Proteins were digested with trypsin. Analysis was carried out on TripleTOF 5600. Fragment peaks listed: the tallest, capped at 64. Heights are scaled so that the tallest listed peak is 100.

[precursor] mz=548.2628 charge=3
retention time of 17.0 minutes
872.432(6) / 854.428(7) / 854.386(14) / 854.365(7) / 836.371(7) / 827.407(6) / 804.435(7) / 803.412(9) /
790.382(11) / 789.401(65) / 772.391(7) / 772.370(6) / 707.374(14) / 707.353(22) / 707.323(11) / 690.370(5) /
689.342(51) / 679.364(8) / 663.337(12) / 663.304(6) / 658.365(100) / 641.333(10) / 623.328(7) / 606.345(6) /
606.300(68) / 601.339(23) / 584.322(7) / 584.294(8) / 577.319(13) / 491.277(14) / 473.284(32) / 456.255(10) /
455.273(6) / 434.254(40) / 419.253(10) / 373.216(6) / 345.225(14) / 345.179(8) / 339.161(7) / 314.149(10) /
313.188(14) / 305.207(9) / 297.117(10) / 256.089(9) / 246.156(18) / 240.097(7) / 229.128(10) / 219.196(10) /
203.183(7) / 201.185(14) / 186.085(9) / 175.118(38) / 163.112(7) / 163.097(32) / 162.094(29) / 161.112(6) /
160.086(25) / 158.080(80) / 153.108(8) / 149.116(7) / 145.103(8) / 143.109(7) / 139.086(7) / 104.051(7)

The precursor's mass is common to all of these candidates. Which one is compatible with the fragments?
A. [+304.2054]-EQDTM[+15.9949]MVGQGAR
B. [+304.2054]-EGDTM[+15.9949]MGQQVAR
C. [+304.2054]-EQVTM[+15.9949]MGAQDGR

B

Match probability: 0.99
Annotation:
imm M	104.051
y1	175.118
internal GQ	186.085
y2-NH3	229.128
y2	246.156
y3	345.225
b1	434.254
y4-H2O	455.273
y4-NH3	456.255
y4	473.284
b2	491.277
y5-NH3	584.322
y5	601.339
b3	606.300
y6-NH3	641.333
y6	658.365
b4-H2O	689.342
b4	707.353
y7-NH3	772.370
y7	789.401
b5-H2O	836.371
b5	854.386